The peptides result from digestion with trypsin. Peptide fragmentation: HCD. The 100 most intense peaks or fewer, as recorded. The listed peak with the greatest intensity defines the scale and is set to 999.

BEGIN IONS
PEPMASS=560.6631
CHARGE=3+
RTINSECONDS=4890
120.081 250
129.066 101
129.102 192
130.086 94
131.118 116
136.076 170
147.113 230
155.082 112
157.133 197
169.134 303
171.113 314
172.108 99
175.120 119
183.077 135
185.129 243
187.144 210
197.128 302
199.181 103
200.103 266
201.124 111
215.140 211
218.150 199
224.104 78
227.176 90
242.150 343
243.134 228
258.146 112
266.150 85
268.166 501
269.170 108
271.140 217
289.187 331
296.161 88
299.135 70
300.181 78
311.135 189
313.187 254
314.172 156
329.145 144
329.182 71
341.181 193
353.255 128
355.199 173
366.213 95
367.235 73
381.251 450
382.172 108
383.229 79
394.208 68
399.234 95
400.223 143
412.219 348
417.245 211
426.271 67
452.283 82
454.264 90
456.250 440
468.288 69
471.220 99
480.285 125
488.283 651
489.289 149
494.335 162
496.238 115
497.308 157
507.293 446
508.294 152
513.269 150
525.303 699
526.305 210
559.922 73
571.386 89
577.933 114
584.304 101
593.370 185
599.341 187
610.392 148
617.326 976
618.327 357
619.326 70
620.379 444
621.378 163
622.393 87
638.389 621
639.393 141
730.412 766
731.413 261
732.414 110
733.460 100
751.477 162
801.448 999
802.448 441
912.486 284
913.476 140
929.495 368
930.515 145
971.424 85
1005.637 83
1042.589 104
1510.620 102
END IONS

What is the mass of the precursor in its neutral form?
Result 1678.967 Da; calc: (m/z − 1.00728) × 3.

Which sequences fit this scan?
IGSPVALLQALEAQAAK
Est. probability: 0.99

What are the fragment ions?
y1-18 129.102, y1-17 130.086, y1 147.113, int AL-28 157.133, int PV-28 169.134, b2 171.113, int QA-28 172.108, int AL 185.129, int PV 197.128, int LL-28 199.181, int QA 200.103, y2-17 201.124, int LE-28 215.140, y2 218.150, int LL 227.176, int LQ 242.150, int LE 243.134, b3 258.146, int PVA 268.166, int PVA iso1 269.170, int AQA 271.140, y3 289.187, int ALE-18 296.161, int EAQ-18 311.135, int LQA 313.187, int ALE 314.172, int EAQ 329.145, int GSPV 341.181, b4 355.199, int PVAL 381.251, y4-18 399.234, y4-17 400.223, y4 417.245, a5 426.271, b5 454.264, y9-18^2 456.250, y5 488.283, y5 iso1 489.289, int PVALL 494.335, a6 497.308, b6-18 507.293, b6-18 iso1 508.294, b6 525.303, b6 iso1 526.305, a7 610.392, y6 617.326, y6 iso1 618.327, y6 iso2 619.326, b7-18 620.379, b7-18 iso1 621.378, int PVALLQ 622.393, b7 638.389, b7 iso1 639.393, y7 730.412, y7 iso1 731.413, y7 iso2 732.414, b8-18 733.460, b8 751.477, y8 801.448, y8 iso1 802.448, y9-17 912.486, y10 1042.589

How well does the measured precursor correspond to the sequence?
The m/z should be 560.6612 in theory, so the error is +3.4 ppm.

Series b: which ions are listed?
b2, b3, b4, b5, b6, b7 and b8.